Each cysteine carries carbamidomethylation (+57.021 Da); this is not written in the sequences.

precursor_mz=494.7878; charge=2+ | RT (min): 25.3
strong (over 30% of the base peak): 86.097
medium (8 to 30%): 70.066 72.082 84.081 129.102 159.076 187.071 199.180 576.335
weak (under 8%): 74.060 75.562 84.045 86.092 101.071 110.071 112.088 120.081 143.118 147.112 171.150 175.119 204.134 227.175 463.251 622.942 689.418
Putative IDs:
1. GEILLSTQK, 0.99
Modifications: none
Precursor error: +1.0 ppm
Share of listed intensity explained: 71%
Cleavages seen: 5 of 8
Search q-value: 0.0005
Protein match: FAD/FMN-containing dehydrogenase (CCNA_03500, A0A0H3CD86)
Residues: 87-95
Measured neutral mass: 987.561 Da
Order not shown by the fragments: G1-E2, S6-Q8
Fragment assignments: 147.112 = y1, 463.251 = y4, 576.335 = y5, 689.418 = y6, 187.071 = b2, 129.102 = y1-18, 159.076 = a2, 199.180 = int(IL-28), 227.175 = int(IL), 74.060 = immonium T, 84.045 = immonium E-18, 84.081 = immonium K-17, 86.097 = immonium L/I, 101.071 = immonium Q

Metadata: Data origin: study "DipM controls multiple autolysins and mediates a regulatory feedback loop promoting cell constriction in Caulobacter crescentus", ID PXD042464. The analysed material came from Caulobacter vibrioides. Sample conditions: strain: NA1000 derivative; material: cells; extract: anti-FLAG co-immunoprecipitation after formaldehyde crosslinking. Proteolytic enzyme: trypsin. Note that the data were acquired on Q Exactive Plus with HCD fragmentation.